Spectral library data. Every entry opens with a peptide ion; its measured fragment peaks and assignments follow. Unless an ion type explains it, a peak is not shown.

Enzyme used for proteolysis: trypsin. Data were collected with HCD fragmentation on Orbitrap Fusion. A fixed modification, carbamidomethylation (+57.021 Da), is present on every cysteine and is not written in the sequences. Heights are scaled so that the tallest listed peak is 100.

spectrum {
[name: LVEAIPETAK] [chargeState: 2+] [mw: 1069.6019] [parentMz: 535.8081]
n;ProductMz;Relative intensity;Ion
1;129.102;31;y1-H2O
2;130.086;4;y1-NH3
3;147.113;11;y1
4;173.092;4;internal TA
5;185.165;100;a2
6;199.108;8;internal PE-CO
7;201.124;10;y2-NH3
8;213.160;46;b2
9;227.102;10;internal PE
10;229.118;14;internal VE
11;273.151;7;y5^2
12;319.198;9;y3
13;328.150;6;internal PET
14;342.203;8;b3
15;399.187;7;internal PETA
16;413.240;10;b4
17;527.283;5;y5-H2O
18;545.293;82;y5
19;658.381;10;y6
20;729.413;23;y7
21;840.449;8;y8-H2O
22;858.455;73;y8
}
Conf.: 99%

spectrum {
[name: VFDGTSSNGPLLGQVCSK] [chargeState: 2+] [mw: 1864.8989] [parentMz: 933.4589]
n;ProductMz;Relative intensity;Ion
1;120.081;29;imm. F
2;129.102;14;y1-H2O
3;147.113;9;y1
4;219.149;24;a2
5;234.145;14;y2
6;247.144;12;b2
7;394.176;29;y3
8;493.243;25;y4
9;621.302;13;y5
10;678.322;100;y6
11;791.409;25;y7
12;924.448;10;precursor-H2O^2
13;1001.547;38;y9
14;1058.570;45;y10
15;1172.605;19;y11
16;1228.583;16;b13-NH3
17;1259.631;20;y12
18;1346.673;19;y13
19;1619.752;14;y16
}
Conf.: 99%

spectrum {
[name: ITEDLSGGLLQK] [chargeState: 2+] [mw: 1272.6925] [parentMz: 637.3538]
n;ProductMz;Relative intensity;Ion
1;129.102;31;y1-H2O
2;130.086;12;y1-NH3
3;147.113;24;y1
4;187.144;67;a2
5;197.128;47;b2-H2O
6;199.181;10;internal LL-CO
7;201.123;13;internal LS
8;203.102;13;internal TE-CO
9;213.086;6;internal TE-H2O
10;215.139;47;b2
11;227.174;6;internal LL
12;228.134;8;internal GGL
13;229.118;8;internal DL
14;231.097;20;internal TE
15;245.077;12;internal ED
16;257.161;8;y2-H2O
17;258.145;19;y2-NH3
18;275.172;15;y2
19;316.149;6;internal DLS
20;326.171;13;b3-H2O
21;346.124;35;internal TED
22;388.256;17;y3
23;431.214;10;a4
24;459.209;33;b4
25;558.360;11;y5
26;615.383;46;y6
27;702.414;100;y7
28;815.499;32;y8
29;930.525;62;y9
30;1041.556;13;y10-H2O
31;1059.569;65;y10
32;1160.615;38;y11
}
Conf.: 99%

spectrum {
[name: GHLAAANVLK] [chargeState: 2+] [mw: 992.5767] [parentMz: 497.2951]
n;ProductMz;Relative intensity;Ion
1;129.102;51;y1-H2O
2;130.086;20;y1-NH3
3;147.113;39;y1
4;157.134;6;internal LA-CO
5;167.093;20;a2
6;185.129;6;internal LA
7;185.165;4;internal VL-CO
8;195.088;100;b2
9;213.159;4;internal VL
10;223.155;6;internal HL-CO
11;251.151;5;internal HL
12;260.197;13;y2
13;308.172;24;b3
14;328.162;4;internal AAAN
15;356.193;4;internal AANV
16;473.309;5;y4
17;521.284;6;b6
18;615.383;5;y6
19;635.327;15;b7
20;686.419;34;y7
21;734.396;11;b8
22;799.503;27;y8
}
Conf.: 99%

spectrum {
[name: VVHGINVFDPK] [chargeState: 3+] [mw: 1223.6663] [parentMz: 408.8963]
n;ProductMz;Relative intensity;Ion
1;120.081;43;imm. F
2;129.102;26;y1-H2O
3;130.086;13;y1-NH3
4;147.113;27;y1
5;171.149;3;a2
6;226.155;16;y2-H2O
7;244.165;100;y2
8;294.157;5;internal VHG
9;308.171;4;internal HGI
10;336.204;8;b3
11;359.191;3;y3
12;393.224;11;b4
13;422.215;7;internal HGIN
14;478.313;4;a5
15;506.260;9;y4
16;506.307;6;b5
17;603.322;6;b6-NH3
18;620.351;21;b6
19;719.414;6;b7
}
Conf.: 99%